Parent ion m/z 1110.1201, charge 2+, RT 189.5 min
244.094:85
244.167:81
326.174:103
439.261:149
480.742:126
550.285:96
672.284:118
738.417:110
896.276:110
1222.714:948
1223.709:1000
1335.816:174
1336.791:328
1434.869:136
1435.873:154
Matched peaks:
| m/z | ion |
|---|---|
| 1222.714 | y11 |
| 1335.816 | y12 +L |
| 1434.869 | y13 +V |
| 672.284 | b6 |
| 326.174 | int(PEV) |
| 1223.709 | y11 iso1 |
| 1435.873 | y13 iso1 |
Assignment: AIDQDELVLPTLPEVALQVR
Match probability: 60%
Could also be: another sequence or form (confidence 40%)
Precursor neutral mass: 2218.226 Da

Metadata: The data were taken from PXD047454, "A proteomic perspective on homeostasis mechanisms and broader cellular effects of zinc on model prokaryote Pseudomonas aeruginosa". The sample was sourced from Pseudomonas aeruginosa PAO1. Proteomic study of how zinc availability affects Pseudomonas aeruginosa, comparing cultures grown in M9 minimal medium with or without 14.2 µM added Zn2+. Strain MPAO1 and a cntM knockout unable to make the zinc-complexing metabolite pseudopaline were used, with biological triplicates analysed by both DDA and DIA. The sample: material: cells; medium: M9 minimal medium; time: 16 h (mid-log phase). Proteins were cut into peptides with trypsin. The mass spectrometer used for acquisition was Q Exactive.